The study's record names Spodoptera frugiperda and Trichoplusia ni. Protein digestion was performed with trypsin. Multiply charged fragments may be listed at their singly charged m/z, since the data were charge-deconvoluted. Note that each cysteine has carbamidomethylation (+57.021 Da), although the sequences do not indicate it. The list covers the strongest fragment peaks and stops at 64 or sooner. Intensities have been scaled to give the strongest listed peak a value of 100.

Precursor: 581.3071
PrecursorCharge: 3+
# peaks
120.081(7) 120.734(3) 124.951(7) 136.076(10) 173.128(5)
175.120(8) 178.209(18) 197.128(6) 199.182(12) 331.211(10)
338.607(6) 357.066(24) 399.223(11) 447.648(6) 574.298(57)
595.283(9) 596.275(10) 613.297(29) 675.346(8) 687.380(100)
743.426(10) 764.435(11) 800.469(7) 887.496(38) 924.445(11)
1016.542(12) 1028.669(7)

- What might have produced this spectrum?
  * QQINELESIINEGVR	99%

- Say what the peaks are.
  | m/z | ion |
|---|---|
| 687.380 | y6 |
| 574.298 | y5 |
| 887.496 | y8 |
| 613.297 | b5 |
| 1016.542 | y9 |
| 924.445 | b8-H2O |
| 596.275 | b5-NH3 |
| 331.211 | y3 |
| 595.283 | b5-H2O |
| 175.120 | y1 |
| 800.469 | y7 |

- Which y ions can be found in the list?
  y1, y3, y5, y6, y7, y8 and y9.

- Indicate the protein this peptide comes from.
  Vinculin (LOC113497872, A0A7E5VYM8, Trichoplusia ni), residues 357 to 371.

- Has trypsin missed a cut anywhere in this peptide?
  None.